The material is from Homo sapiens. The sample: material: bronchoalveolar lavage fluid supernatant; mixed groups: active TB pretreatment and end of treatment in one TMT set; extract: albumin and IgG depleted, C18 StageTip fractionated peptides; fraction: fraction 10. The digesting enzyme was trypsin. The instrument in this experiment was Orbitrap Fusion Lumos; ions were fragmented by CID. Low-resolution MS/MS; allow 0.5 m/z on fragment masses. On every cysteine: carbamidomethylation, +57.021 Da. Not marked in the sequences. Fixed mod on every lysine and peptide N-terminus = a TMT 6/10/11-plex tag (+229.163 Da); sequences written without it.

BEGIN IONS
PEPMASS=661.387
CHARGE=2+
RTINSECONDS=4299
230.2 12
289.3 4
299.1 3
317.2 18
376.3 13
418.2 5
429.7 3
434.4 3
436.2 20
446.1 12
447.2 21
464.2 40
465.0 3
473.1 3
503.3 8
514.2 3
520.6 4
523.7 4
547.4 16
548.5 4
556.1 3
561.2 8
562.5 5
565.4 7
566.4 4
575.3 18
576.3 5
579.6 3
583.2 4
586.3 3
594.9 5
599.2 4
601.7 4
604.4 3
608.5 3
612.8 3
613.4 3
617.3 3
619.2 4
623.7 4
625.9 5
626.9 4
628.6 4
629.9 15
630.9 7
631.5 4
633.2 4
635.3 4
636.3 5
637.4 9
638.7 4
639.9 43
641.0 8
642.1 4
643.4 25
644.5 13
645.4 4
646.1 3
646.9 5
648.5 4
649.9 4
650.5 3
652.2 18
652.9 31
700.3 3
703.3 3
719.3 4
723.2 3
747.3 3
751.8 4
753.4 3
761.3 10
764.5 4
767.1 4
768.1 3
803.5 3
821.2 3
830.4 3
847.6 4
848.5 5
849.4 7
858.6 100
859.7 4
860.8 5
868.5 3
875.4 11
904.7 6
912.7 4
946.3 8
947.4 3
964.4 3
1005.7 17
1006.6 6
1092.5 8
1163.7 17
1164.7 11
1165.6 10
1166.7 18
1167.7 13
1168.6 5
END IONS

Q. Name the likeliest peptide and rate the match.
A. SFPWQAK
Match probability: 99%

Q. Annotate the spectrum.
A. 317.2: b1; 376.3: y1; 436.2: a2; 446.1: b2-H2O; 447.2: y2; 464.2: b2; 561.2: b3; 575.3: y3; 576.3: y3 13C; 652.2: precursor-H2O++; 747.3: b4; 761.3: y4; 858.6: y5; 859.7: y5 13C; 875.4: b5; 946.3: b6; 947.4: b6 13C; 1005.7: y6; 1006.6: y6 13C

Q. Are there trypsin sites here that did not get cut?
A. Zero.

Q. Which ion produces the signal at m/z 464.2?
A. The peak at m/z 464.2 is assigned to b2, which represents the first 2 residues (SF), charge 1+.